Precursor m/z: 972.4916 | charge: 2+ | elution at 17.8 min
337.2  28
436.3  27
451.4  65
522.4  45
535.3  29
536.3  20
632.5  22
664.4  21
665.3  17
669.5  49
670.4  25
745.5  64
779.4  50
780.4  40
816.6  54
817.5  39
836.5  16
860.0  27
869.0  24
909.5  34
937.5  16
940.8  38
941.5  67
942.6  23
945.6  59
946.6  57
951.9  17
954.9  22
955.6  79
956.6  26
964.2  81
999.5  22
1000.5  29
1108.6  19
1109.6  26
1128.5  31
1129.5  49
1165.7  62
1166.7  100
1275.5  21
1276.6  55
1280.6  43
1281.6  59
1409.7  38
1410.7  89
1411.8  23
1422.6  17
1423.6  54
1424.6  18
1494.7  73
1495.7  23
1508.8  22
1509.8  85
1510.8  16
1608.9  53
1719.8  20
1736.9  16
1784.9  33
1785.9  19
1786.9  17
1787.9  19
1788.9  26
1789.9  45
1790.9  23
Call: AHQVVEDGYEFFAK[TMTpro] (prob. 99%)
PTMs: a TMTpro tag on K14
Formula: C84[13C]7H131N19[15N]2O26
Monoisotopic mass: 1942.9750 Da
Bond coverage: 11 of 13
Residues whose order the peaks leave open: A1-Q3
Explained peaks: b3+ 337.2, b4+ 436.3, y1+ 451.4, y2+ 522.4, b5+ 535.3, b6+ 664.4, y3+ 669.5, y3+ M+1 670.4, b7+ 779.4, y4+ 816.6, b8+ 836.5, y5+ 945.6, b9+ 999.5, y6+ 1108.6, b10+ 1128.5, y7+ 1165.7, b11+ 1275.5, y8+ 1280.6, y9+ 1409.7, b12+ 1422.6, y10+ 1508.8

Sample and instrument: Origin (species): Homo sapiens. Experimental condition: strain: HEK293T; material: cultured cells; extract: AHA-labelled newly synthesized proteins, streptavidin enrichment. The peptides come from proteins digested with trypsin. Note that the data were acquired on Orbitrap Fusion Lumos with CID fragmentation. Fragment m/z values are accurate only to about 0.5.